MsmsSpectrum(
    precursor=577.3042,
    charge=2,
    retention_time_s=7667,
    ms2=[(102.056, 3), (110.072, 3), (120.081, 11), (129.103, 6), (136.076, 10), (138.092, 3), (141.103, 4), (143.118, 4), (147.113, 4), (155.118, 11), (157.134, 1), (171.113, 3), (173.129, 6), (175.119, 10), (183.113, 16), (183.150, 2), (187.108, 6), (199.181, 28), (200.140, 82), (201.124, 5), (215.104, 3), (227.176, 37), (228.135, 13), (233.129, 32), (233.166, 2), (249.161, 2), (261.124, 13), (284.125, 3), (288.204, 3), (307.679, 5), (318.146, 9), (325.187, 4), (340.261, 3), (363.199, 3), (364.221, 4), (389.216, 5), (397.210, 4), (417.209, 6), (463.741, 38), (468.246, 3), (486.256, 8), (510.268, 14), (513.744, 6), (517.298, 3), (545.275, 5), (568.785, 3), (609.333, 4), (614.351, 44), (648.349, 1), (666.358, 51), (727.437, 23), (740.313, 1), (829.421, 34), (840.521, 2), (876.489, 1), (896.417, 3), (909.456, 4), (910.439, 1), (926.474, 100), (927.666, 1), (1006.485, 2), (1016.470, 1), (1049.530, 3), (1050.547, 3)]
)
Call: NLPYGVFSTR (0.99)
Mods: none
Monoisotopic mass: 1152.5928 Da
Error: +0.9 ppm
Bond coverage: 7 of 9
Protein match: Fumarylacetoacetase (FAH, P16930)
Location: 16-25
Organism: Homo sapiens
Observed mass: 1152.594 Da
Matched peaks: [(120.081, "immonium F"), (136.076, "immonium Y"), (175.119, "y1"), (200.140, "a2"), (228.135, "b2"), (233.129, "int(PY-CO)"), (261.124, "int(PY)"), (318.146, "int(PYG)"), (325.187, "b3"), (363.199, "y3"), (463.741, "y8++"), (510.268, "y4"), (545.275, "b5"), (609.333, "y5"), (648.349, "y6-H2O"), (666.358, "y6"), (829.421, "y7"), (909.456, "y8-NH3"), (926.474, "y8")]

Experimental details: Sampled organism(s): Homo sapiens. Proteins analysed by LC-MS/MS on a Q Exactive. Recorded for this sample: method: Q Exactive, LC-MS/MS. Fragmentation: HCD.